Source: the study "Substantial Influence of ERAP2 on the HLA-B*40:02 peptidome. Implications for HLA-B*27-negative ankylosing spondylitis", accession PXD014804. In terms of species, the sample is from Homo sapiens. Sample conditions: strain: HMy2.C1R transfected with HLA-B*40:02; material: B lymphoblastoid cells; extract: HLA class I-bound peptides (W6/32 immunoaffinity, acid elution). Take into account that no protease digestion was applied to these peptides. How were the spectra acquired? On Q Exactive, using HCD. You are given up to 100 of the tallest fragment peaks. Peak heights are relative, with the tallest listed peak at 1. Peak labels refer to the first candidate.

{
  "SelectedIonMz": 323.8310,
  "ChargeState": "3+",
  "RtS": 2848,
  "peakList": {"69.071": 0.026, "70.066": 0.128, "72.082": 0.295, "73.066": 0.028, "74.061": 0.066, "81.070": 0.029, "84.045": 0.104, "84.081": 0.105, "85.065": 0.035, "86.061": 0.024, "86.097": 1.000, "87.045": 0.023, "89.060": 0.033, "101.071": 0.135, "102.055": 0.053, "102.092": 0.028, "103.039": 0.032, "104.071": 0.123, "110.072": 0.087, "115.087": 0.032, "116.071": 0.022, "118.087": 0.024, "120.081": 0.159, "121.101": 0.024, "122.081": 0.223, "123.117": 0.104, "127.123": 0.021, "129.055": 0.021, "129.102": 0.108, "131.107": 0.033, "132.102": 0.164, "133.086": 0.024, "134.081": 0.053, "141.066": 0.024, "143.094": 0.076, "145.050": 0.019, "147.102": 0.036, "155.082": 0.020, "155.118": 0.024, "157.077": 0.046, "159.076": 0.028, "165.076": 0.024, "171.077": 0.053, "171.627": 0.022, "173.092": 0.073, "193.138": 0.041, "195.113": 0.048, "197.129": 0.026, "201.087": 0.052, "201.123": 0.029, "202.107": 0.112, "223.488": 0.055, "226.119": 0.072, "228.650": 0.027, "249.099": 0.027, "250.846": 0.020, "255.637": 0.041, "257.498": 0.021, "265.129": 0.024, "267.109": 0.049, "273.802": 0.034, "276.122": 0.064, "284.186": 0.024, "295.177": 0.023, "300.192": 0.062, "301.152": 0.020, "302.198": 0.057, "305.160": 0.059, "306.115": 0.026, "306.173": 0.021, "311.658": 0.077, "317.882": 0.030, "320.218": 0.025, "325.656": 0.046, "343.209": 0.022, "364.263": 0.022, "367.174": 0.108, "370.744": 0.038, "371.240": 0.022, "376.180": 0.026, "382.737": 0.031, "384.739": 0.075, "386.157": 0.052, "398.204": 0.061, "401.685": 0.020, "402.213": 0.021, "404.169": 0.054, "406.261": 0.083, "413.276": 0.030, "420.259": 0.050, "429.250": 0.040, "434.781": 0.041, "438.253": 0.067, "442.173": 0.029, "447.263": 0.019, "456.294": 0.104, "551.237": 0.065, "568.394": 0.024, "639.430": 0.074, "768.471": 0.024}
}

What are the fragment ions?
132.102 [y1 +L] | 267.109 [b2 +HE] | 404.169 [b3 +H] | 551.237 [b4 +F] | 276.122 [b4++] | 325.656 [b5++ +V] | 376.180 [b6++ +T] | 201.123 [y2-H2O] | 249.099 [b2-H2O] | 386.157 [b3-H2O] | 367.174 [b6-H2O++] | 72.082 [imm. V] | 74.061 [imm. T] | 84.045 [imm. E-H2O] | 86.097 [imm. L/I] | 102.055 [imm. E] | 110.072 [imm. H] | 120.081 [imm. F]

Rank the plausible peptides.
HEHFVTSL, confident, 99%